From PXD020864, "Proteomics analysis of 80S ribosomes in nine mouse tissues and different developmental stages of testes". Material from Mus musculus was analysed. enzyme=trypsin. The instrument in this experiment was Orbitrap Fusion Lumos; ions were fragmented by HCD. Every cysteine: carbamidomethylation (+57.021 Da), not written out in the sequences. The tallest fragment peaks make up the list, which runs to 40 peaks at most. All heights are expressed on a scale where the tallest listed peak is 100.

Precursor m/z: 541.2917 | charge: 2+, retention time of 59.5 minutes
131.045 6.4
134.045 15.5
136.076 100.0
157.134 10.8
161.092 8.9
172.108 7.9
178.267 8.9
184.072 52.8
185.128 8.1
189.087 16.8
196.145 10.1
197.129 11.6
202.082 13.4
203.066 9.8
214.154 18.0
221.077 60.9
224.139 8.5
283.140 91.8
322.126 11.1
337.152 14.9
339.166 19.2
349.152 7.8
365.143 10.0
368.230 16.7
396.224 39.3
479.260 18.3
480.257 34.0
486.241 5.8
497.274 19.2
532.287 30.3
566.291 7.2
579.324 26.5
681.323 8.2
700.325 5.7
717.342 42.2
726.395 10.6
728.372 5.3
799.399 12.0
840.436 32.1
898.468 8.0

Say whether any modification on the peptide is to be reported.
Nope.

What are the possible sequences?
QLNFVFTGR 0.99

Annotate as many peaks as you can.
a2 (214.154), b2-H2O (224.139), b3-NH3 (339.166), y4 (480.257), b4-NH3 (486.241), p-H2O^2 (532.287), y5 (579.324), y6 (726.395), y7 (840.436)

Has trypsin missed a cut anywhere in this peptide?
No missed cleavages.